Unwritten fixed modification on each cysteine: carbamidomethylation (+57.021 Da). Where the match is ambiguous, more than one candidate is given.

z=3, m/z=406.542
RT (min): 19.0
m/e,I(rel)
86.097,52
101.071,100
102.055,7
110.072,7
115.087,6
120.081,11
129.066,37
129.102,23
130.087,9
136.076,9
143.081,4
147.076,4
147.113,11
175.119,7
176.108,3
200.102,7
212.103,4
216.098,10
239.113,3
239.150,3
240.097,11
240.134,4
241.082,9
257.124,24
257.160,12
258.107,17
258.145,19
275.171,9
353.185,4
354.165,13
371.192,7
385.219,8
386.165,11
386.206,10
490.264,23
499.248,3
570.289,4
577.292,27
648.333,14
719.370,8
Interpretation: GAQELAASSQQK (firm, 99%)
Molecular formula: C49H84N16O20
Calculated monoisotopic mass: 1216.6048 Da
Share of listed intensity explained: 87%
Bonds covered: 9 of 11
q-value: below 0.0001
Protein match: Calcium-binding and coiled-coil domain-containing protein 1 (CALCOCO1, Q9P1Z2)
Observed mass: 1216.604 Da
Ion assignments: a2 (101.07); imm L/I (86.10); b2 (129.07); y5 (577.29); b3 (257.12); y4 (490.26); y1-H2O (129.10); y2-NH3 (258.15); internal QE (258.11); y6 (648.33); y2-H2O (257.16); y1 (147.11); b3-NH3 (240.10); b4 (386.17); y3-NH3 (386.21); internal SQ (216.10); y2 (275.17); y1-NH3 (130.09); y7 (719.37); y3-H2O (385.22); imm E (102.06); internal AQ (200.10); internal QEL (371.19); internal AA-CO (115.09); internal QEL-H2O (353.19); b6 (570.29); internal AA (143.08); b3-H2O (239.11); b5 (499.25)

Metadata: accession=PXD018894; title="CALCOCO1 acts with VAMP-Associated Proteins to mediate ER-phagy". Taxonomy: Homo sapiens. Recorded for this sample: strain: Flp-In T-REx HEK293; material: cell lysate; genotype: stable expression of EGFP-CALCOCO1; treatment: bait: EGFP-CALCOCO1; extract: GFP immunoprecipitate. The protease here was trypsin. Note that the data were acquired on Q Exactive with HCD fragmentation.